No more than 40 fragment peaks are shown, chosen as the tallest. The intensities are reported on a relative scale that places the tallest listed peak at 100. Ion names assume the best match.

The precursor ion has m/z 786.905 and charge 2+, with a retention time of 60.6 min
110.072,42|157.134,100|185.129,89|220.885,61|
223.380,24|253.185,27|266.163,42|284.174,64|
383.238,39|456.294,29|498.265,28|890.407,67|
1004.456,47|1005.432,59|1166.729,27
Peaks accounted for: [(157.13, "a2"), (185.13, "b2"), (890.41, "y8"), (284.17, "y2"), (1004.46, "y9"), (110.07, "immonium H"), (266.16, "y2-H2O"), (383.24, "y3"), (498.27, "y4")]
Interpretation: ALLTGLNGGYDDVHK
Certainty: 90%
Modified residues: none
Calculated monoisotopic mass: 1571.7944 Da
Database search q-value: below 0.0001
Taxon: Streptococcus pneumoniae
Observed mass: 1571.795 Da
Order not fixed by the main ion series: A1-L2, L3-L6, G8-D11, H14-K15

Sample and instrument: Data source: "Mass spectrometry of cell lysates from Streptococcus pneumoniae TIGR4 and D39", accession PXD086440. The study's record names Streptococcus pneumoniae TIGR4 and Streptococcus pneumoniae D39. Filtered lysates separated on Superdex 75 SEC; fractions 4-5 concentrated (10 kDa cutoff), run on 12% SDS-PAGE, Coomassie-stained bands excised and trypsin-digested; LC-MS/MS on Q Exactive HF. Experimental condition: strain: D39; genotype: wild type; material: cell lysate; extract: size-exclusion fractions 4-5, >10 kDa, SDS-PAGE band. Proteins were proteolysed with trypsin. For these measurements the instrument was Q Exactive HF.